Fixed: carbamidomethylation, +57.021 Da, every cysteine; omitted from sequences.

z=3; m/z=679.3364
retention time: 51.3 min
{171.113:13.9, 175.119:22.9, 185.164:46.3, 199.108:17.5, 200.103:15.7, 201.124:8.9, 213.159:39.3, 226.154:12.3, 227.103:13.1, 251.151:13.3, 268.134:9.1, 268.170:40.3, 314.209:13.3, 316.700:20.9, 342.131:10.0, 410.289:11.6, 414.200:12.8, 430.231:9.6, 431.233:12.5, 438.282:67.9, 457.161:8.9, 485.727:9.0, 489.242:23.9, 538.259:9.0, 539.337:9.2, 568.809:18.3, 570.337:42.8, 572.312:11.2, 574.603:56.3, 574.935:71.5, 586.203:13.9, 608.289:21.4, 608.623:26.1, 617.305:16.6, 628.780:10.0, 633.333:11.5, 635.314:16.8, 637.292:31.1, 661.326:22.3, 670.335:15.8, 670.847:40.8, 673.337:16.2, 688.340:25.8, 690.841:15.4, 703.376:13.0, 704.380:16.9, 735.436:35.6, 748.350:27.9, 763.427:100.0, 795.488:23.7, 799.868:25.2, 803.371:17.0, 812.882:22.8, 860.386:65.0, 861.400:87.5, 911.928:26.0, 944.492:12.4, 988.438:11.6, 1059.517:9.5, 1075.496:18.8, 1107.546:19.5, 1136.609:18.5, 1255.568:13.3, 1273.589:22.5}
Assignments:
175.119,y1
268.170,b5^2
316.700,b6^2
410.289,a4
414.200,internal PTSQ
438.282,b4
485.727,y9-H2O^2
489.242,y4
617.305,y5
628.780,y12-NH3^2
637.292,y12^2
670.335,y6-H2O
673.337,precursor-H2O^3
688.340,y6
735.436,a7
763.427,b7
799.868,y15^2
803.371,y7
860.386,y8
944.492,b9-NH3
988.438,y9
1075.496,y10
1255.568,y12-H2O
1273.589,y12
Leading candidate: RAPLPPMPTSQGDAQGQER
Assignment confidence: 99%
Modifications: none
Precursor mass error: -1.5 ppm
Intensity explained: 42%
Cleavages seen: 12 of 18
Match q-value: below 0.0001
Order not shown by the fragments: R1-L4, P8-T9, G16-E18
Likely also present: LVTPEDDEPDEPKPVAQR (3+, m/z 679.00): b2 213.159, b3 314.209, y5 570.337, y7 795.488, y10 1136.609

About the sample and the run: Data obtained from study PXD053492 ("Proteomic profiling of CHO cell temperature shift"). The sample originates from Cricetulus griseus. Sample details: strain: CHO-K1 (monoclonal antibody producing); material: cells; medium: SFM-II; treatment: temperature shift to 31 °C. The digest was prepared with trypsin. Fragmentation: HCD; instrument: Orbitrap Eclipse.